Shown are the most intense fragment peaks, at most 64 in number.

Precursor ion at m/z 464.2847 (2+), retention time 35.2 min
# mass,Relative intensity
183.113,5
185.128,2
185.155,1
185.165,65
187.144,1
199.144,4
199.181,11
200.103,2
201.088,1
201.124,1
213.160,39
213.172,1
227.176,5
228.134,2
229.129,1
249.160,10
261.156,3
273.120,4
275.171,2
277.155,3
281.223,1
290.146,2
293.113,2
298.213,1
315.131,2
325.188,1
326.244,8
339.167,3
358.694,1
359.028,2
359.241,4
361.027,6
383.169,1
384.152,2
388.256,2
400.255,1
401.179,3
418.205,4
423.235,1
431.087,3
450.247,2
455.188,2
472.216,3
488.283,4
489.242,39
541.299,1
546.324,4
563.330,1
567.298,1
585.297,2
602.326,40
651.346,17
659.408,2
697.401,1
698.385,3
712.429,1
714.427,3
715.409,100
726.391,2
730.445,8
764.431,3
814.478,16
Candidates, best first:
- IVLIAQDR [very high]
PTMs: none
Formula: C41H74N12O12
Theoretical neutral mass: 926.5549 Da
Error: -0.1 ppm
Explained intensity: 75%
Cleavages seen: 6 of 7
From protein: UDP-N-acetylglucosamine 2-epimerase, putative (CT2095, Q8KAR1)
Protein positions: 7-14
Species: Chlorobaculum tepidum
Stretches of unproven order: D7-R8
Peak annotations: 715.409 y6, 185.165 a2, 602.326 y5, 213.160 b2, 489.242 y4, 814.478 y7, 199.181 int LI-CO, 326.244 b3, 227.176 int LI, 273.120 y2-NH3, 418.205 y3, 472.216 y4-NH3, 401.179 y3-NH3, 698.385 y6-NH3, 200.103 int AQ, 585.297 y5-NH3, 185.128 int IA, 315.131 int AQD, 290.146 y2, 298.213 int LIA, 697.401 y6-H2O
Probably mixed in: VVAIGTLGAK, 2+, precursor 464.80. Ions: 199.144 b2, 275.171 y3, 388.256 y4, 546.324 y6, 659.408 y7, 730.445 y8

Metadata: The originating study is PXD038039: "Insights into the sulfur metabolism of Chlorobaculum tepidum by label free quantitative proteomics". The biological material was derived from Chlorobaculum tepidum TLS. The sample: material: extracellular sulfur globules; time: 40 hours post incubation. Digestion: trypsin. The fragments were produced by HCD.